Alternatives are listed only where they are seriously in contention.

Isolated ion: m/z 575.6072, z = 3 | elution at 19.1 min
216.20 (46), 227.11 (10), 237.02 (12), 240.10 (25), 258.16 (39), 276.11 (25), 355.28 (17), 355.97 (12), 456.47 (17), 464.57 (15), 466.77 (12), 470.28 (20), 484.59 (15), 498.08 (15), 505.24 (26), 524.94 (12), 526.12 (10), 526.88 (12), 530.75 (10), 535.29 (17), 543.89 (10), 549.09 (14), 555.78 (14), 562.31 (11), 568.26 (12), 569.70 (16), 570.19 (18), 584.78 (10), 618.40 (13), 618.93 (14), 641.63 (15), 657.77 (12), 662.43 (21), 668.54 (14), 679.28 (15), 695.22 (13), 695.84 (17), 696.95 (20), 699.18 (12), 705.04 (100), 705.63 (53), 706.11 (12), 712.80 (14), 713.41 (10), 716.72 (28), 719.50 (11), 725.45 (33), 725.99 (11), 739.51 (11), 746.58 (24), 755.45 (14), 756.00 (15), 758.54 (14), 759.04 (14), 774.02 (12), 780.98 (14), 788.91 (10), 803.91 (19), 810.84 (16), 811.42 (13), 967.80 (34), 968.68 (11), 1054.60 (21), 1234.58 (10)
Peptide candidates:
#1 NTTPEKSPEHVNDEK | 90%
Modified residues: none | Formula: C71H113N21O29 | Mass error: -0.9 ppm | Explained intensity: 33% | Backbone bonds with an ion: 6 of 14 | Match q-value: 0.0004 | Order taken from the database: N1-T2, P4-K6, P8-V11, N12-D13, E14-K15
Ions assigned:
mz,ion
705.04,y12(2+)
216.20,b2
258.16,y2-H2O
967.80,y8
725.45,b13(2+)
505.24,y4
276.11,y2
1054.60,y9
569.70,precursor-H2O(3+)
755.45,y13(2+)
758.54,b7
968.68,y8 13C

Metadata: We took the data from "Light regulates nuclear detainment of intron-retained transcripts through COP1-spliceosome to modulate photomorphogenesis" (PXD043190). This sample is of Arabidopsis thaliana origin. The sample: genotype: DCS4 overexpression (Flag tag); treatment: immunoprecipitation bait DCS4 (Flag tag). The digesting enzyme was trypsin. How were the spectra acquired? On Orbitrap Fusion, using HCD. Fragments were measured at unit resolution, so match them within 0.5 m/z.